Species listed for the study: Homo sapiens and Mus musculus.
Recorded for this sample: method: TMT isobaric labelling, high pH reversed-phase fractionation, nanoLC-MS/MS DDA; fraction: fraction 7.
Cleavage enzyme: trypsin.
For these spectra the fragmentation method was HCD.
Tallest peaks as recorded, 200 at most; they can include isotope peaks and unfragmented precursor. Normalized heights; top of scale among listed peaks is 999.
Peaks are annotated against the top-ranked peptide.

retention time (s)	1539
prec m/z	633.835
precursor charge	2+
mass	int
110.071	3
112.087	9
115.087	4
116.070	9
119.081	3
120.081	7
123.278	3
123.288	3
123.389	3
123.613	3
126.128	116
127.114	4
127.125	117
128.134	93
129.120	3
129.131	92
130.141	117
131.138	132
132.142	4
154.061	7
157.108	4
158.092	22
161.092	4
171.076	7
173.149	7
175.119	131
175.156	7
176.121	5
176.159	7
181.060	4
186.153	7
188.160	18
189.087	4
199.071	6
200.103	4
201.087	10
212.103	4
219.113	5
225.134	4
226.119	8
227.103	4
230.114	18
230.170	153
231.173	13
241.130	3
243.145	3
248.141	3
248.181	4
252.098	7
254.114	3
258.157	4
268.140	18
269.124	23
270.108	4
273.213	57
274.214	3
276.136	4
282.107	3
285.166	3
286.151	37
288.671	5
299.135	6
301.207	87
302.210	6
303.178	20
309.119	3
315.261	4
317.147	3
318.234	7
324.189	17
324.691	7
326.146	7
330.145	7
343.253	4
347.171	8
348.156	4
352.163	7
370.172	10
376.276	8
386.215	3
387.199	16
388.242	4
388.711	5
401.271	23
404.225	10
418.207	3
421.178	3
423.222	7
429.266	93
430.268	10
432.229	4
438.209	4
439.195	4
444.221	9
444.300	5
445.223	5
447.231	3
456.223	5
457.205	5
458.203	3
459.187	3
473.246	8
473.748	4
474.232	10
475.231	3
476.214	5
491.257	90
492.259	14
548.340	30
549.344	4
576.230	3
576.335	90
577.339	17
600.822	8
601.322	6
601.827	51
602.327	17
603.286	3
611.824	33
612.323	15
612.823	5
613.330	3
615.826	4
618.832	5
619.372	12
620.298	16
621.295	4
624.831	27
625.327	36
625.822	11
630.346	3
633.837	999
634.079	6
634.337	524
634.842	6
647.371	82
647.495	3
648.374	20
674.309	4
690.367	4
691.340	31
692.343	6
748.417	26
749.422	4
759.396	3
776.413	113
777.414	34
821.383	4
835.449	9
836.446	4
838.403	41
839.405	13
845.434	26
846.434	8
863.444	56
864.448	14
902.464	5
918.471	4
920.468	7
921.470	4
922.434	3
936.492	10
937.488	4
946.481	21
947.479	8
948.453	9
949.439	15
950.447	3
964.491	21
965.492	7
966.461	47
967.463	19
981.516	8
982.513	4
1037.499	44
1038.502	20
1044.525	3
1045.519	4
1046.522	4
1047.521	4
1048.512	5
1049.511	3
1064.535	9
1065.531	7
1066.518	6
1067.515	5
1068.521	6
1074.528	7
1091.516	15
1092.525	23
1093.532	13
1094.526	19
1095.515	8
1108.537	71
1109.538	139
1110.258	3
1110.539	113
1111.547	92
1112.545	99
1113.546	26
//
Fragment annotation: 112.087 [Imm-R-NH3] | 120.081 [Imm-F] | 126.128 [reporter] | 127.125 [reporter] | 128.134 [reporter] | 129.131 [reporter] | 130.141 [reporter] | 131.138 [reporter] | 132.142 [reporter 13C] | 157.108 [y1-H2O] | 158.092 [y1-NH3] | 161.092 [ST-CO internal] | 171.076 [ST-H2O internal] | 175.119 [y1] | 176.121 [y1 13C] | 189.087 [ST internal] | 201.087 [AE internal] | 212.103 [TQ-H2O internal] | 219.113 [FA internal] | 230.114 [TQ internal] | 230.170 [tag ion] | 231.173 [tag ion 13C] | 248.141 [QF-CO internal] | 273.213 [a1] | 274.214 [a1 13C] | 276.136 [QF internal] | 285.166 [y2-H2O] | 286.151 [y2-NH3] | 299.135 [STQ-H2O internal] | 301.207 [b1] | 302.210 [b1 13C] | 303.178 [y2] | 317.147 [STQ internal] | 330.145 [FAE-H2O internal] | 347.171 [QFA internal] | 348.156 [FAE internal] | 386.215 [y3-H2O] | 387.199 [y3-NH3] | 401.271 [a2] | 404.225 [y3] | 429.266 [b2] | 430.268 [b2 13C] | 473.246 [y4-H2O] | 474.232 [y4-NH3] | 476.214 [QFAE internal] | 491.257 [y4] | 492.259 [y4 13C] | 548.340 [a3] | 549.344 [a3 13C] | 576.335 [b3] | 577.339 [b3 13C] | 619.372 [a4] | 620.298 [y5] | 624.831 [prec-H2O(2+)] | 625.327 [prec-NH3(2+)] | 630.346 [b4-NH3] | 633.837 [prec(2+)] | 634.337 [prec(2+) 13C] | 634.842 [prec(2+) 13C2] | 647.371 [b4] | 648.374 [b4 13C] | 674.309 [y6-NH3] | 691.340 [y6] | 692.343 [y6 13C] | 748.417 [a5] | 749.422 [a5 13C] | 776.413 [b5] | 777.414 [b5 13C] | 821.383 [y7-NH3] | 835.449 [a6] | 836.446 [a6 13C] | 838.403 [y7] | 839.405 [y7 13C] | 845.434 [b6-H2O] | 846.434 [b6-H2O 13C] | 863.444 [b6] | 864.448 [b6 13C] | 936.492 [a7] | 937.488 [a7 13C] | 946.481 [b7-H2O] | 947.479 [b7-H2O 13C] | 948.453 [y8-H2O] | 949.439 [y8-NH3] | 950.447 [y8-NH3 13C] | 964.491 [b7] | 965.492 [b7 13C] | 966.461 [y8] | 967.463 [y8 13C]
First choice: (tmt)-AQFAESTQR, probability 99%
Elemental formula: C51[13C]4H88N15[15N]O18
Calculated mass: 1265.6567 Da
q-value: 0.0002
Source protein: E3 UFM1-protein ligase 1 (Ufl1, Q8CCJ3)
Protein's organism: Mus musculus
Order taken from the database: none